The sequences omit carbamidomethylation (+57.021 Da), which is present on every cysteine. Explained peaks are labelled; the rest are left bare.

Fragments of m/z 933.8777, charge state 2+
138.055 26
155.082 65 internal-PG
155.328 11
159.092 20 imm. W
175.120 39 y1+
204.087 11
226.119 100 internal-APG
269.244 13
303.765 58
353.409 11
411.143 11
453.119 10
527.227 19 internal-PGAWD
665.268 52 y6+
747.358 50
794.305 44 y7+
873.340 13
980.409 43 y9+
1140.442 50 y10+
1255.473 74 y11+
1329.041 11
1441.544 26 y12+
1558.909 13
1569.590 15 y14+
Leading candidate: EAPGAWDCSVESGGCER
Certainty: 0.99
Modified residues: only the fixed ones
Elemental formula: C74H111N23O30S2
Calculated mass: 1865.7309 Da
Bond coverage: 8 of 16
Protein's organism: Equus caballus
Measured neutral mass: 1865.741 Da
Order not shown by the fragments: E1-P3, G4-A5, S9-V10, S12-E16

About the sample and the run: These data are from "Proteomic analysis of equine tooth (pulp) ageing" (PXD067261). The sample is from Equus caballus. Sample details: material: dental pulp of cheek tooth; extract: guanidine hydrochloride extract. Proteins were digested with trypsin. Acquisition instrument: Q Exactive HF.